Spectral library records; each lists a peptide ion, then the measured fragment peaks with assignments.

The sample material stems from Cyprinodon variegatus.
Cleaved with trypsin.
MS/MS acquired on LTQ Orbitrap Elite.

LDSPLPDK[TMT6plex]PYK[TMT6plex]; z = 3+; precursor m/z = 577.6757
-----
110.071 = 2
136.076 = 2 = immonium Y
141.103 = 2
157.097 = 9 = internal SP-CO
167.082 = 3 = internal SP-H2O
173.150 = 2
183.113 = 3
183.149 = 22 = internal PL-CO
185.092 = 14 = internal SP
186.153 = 2
201.124 = 12 = a_2
203.066 = 3 = internal DS
211.144 = 4 = internal PL
213.087 = 2 = internal PD
229.118 = 20 = b_2
230.170 = 34 = intact tag
248.181 = 2
251.248 = 38
254.115 = 2
255.249 = 37
255.261 = 47
257.255 = 12
257.268 = 19
261.269 = 12
270.145 = 2
280.166 = 3
282.108 = 4 = internal DSP-H2O
285.676 = 4
298.140 = 3 = b_3-H2O
300.119 = 2 = internal DSP
309.245 = 2
313.243 = 3
316.151 = 4 = b_3
319.203 = 2
328.114 = 2
330.270 = 6
367.197 = 5
376.275 = 15 = y_1
429.089 = 4
473.291 = 2 = internal DK[TMT6plex]
501.287 = 3
539.339 = 9 = y_2
542.350 = 3
570.345 = 12 = internal PDK[TMT6plex]
595.346 = 3
602.867 = 5
636.391 = 35 = y_3
683.428 = 2 = internal LPDK[TMT6plex]
708.436 = 2 = y_8^2
835.519 = 2
836.523 = 5
838.529 = 6
952.548 = 2
993.646 = 58 = y_4
1031.580 = 2
1047.597 = 2
1048.600 = 9
1050.607 = 18
1106.658 = 2
1108.677 = 13 = y_5
1153.691 = 6
1205.719 = 100 = y_6
1258.729 = 2
1318.813 = 10 = y_7
-----
Match confidence: 99%

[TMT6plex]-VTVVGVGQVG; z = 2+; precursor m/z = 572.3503
-----
101.071 = 5 = immonium Q
141.065 = 1
157.097 = 5 = y_2-H2O
169.061 = 3
175.108 = 7 = y_2
182.128 = 2
183.113 = 8
186.088 = 11 = internal GQ
200.139 = 2
211.107 = 2
214.119 = 1 = internal GVG
240.134 = 5
251.248 = 5
253.242 = 10
255.248 = 9
255.262 = 4
257.255 = 6
261.268 = 3
285.155 = 4 = y_3-H2O
301.244 = 8 = a_1
314.256 = 3
314.715 = 3
329.239 = 12 = b_1
342.252 = 4
343.227 = 2
386.260 = 3
402.293 = 2 = a_2
420.778 = 2
429.089 = 5
430.286 = 24 = b_2
440.502 = 1
457.326 = 5
459.332 = 14
485.328 = 3
501.360 = 11 = a_3
511.344 = 5 = b_3-H2O
529.355 = 52 = b_3
587.899 = 1
600.429 = 6 = a_4
628.423 = 29 = b_4
657.451 = 2 = a_5
684.447 = 1
685.445 = 100 = b_5
705.116 = 1
748.344 = 1
756.517 = 10 = a_6
756.922 = 1
772.434 = 2
772.960 = 2
784.514 = 18 = b_6
793.278 = 1
808.779 = 1
839.340 = 1
841.533 = 13 = b_7
853.576 = 1
858.562 = 4
936.798 = 1
941.598 = 2 = a_8
950.515 = 1
969.591 = 7 = b_8
975.290 = 2
1001.397 = 1
1094.622 = 2
1101.327 = 1
-----
Match confidence: 99%